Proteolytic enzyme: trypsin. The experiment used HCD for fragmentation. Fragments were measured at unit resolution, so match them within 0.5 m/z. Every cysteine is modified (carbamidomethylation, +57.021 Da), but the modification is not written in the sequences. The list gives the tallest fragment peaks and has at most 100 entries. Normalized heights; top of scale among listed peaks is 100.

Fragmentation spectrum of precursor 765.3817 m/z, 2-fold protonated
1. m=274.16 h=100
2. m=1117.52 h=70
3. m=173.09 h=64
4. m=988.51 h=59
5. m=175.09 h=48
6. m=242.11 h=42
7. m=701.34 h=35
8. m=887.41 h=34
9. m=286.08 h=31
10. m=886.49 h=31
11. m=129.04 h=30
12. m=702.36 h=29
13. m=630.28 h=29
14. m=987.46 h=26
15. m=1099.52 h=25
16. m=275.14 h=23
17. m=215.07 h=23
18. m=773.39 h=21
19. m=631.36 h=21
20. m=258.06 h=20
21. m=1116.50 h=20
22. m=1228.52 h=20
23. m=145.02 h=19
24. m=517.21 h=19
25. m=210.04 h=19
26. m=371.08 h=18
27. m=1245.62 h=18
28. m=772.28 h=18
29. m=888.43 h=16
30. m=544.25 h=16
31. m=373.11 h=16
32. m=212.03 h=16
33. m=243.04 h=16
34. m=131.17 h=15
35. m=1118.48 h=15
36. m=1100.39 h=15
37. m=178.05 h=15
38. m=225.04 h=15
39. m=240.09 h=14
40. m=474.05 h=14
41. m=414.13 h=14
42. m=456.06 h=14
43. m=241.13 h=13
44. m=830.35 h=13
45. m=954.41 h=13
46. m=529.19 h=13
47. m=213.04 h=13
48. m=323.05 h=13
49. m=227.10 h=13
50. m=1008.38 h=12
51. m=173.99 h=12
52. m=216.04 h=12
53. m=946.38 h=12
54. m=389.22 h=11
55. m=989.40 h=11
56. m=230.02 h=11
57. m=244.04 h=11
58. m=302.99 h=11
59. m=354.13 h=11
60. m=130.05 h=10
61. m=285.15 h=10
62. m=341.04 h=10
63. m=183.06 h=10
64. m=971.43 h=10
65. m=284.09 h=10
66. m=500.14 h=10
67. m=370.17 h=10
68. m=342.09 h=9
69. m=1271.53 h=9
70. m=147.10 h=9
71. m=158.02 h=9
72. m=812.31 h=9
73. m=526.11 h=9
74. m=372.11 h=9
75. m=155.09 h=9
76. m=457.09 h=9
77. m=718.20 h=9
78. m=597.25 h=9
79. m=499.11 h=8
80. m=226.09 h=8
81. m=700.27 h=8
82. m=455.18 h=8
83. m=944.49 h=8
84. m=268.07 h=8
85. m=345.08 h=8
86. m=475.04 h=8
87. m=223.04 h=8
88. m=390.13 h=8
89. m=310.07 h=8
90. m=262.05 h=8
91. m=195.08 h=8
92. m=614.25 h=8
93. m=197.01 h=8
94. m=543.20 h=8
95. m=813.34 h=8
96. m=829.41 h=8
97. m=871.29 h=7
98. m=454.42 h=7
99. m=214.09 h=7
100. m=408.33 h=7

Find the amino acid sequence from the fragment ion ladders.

Taking the precursor at m/z 765.3817 with its charge of 2+, we get a neutral mass of 1528.749 Da.

y series, read from the C-terminus, starting from water plus a proton (19.018):
y1 175.09: +156.07 = R
y2 274.16: +99.07 = V
y3 389.22: +115.06 = D
y4 517.21: +127.99 = K/Q
y5 630.28: +113.07 = L/I
y6 701.34: +71.06 = A
y7 772.28: +70.94 = A
y8 886.49: +114.21 = N
y9 987.46: +100.97 = T
y10 1116.50: +129.04 = E
Remainder from the last y ion to MH+: 413.26 = residues not identified by this step

With a proton (1.007) as the starting point, the b ladder from the N-terminus reads:
b(n) 173.09: +172.08 = a mass that would fit A + T, or D + G
b(n) 286.08: +112.99 = L/I
b(n) 414.13: +128.05 = K/Q
b(n) 543.20: +129.07 = E
b(n) 829.41: +286.21 = residues not identified by this step

Putting the steps together: {172.08}L(K/Q)ETNAAL(K/Q)DVR. This is not a full sequence. L is written for L/I.

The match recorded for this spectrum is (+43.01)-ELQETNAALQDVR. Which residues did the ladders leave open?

(+43.01)-E weighs 172.048, for the gap of 172.08.
The peptide's calculated mass is 1528.748 Da.

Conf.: strong
Peak assignments:
145.02	a1
158.02	y1-NH3
173.09	b1
175.09	y1
258.06	a2
268.07	b2-H2O
274.16	y2
286.08	b2
389.22	y3
414.13	b3
517.21	y4
526.11	b4-NH3
543.20	b4
630.28	y5
701.34	y6
772.28	y7
812.31	b7-NH3
829.41	b7
886.49	y8
987.46	y9
1099.52	y10-NH3
1100.39	y10-NH3 M+1
1116.50	y10